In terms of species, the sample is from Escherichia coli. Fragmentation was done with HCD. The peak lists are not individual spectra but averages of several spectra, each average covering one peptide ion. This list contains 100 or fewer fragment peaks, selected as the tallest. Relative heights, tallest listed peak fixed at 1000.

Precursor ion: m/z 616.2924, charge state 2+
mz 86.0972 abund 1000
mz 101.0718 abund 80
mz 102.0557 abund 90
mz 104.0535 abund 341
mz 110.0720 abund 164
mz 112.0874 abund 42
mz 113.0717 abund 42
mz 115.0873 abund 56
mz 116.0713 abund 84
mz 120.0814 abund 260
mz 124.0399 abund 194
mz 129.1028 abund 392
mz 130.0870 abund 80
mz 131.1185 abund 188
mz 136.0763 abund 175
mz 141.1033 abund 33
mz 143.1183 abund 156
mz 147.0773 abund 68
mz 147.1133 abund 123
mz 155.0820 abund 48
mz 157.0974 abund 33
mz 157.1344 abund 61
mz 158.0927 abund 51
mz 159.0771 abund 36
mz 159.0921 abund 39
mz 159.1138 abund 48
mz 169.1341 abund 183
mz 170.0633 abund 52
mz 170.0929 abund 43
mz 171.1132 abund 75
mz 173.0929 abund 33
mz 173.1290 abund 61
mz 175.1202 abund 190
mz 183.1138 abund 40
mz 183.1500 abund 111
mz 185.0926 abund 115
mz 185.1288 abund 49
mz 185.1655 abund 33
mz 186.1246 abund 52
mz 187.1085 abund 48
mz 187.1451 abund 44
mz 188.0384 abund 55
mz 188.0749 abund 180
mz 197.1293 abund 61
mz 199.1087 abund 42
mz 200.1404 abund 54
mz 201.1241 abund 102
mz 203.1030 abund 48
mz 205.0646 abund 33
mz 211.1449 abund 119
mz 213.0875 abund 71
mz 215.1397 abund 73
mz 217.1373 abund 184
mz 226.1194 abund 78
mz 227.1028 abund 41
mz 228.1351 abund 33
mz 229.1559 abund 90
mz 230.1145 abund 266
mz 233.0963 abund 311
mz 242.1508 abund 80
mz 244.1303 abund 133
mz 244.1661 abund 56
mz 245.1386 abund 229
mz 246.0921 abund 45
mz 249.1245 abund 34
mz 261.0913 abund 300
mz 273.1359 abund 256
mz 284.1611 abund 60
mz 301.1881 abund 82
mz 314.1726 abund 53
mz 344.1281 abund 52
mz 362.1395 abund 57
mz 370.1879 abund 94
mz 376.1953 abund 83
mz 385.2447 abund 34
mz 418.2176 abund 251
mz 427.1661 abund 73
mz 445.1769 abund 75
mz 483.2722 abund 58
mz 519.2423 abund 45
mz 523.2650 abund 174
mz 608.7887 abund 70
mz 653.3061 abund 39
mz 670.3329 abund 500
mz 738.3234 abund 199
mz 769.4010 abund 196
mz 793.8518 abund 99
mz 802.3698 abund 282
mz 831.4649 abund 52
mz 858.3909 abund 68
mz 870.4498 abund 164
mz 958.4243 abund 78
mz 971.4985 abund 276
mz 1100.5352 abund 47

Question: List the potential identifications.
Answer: METTVFFSNR, 99%

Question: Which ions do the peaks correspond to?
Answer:
102.0557 → Imm-E
104.0535 → Imm-M
112.0874 → Imm-R-NH3
120.0814 → Imm-F
158.0927 → y1-NH3
175.1202 → y1
233.0963 → a2
261.0913 → b2
344.1281 → b3-H2O
362.1395 → b3
376.1953 → y3
445.1769 → b4-H2O
523.2650 → y4
653.3061 → y5-NH3
670.3329 → y5
769.4010 → y6
870.4498 → y7
971.4985 → y8
1100.5352 → y9

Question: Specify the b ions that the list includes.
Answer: b2 and b3.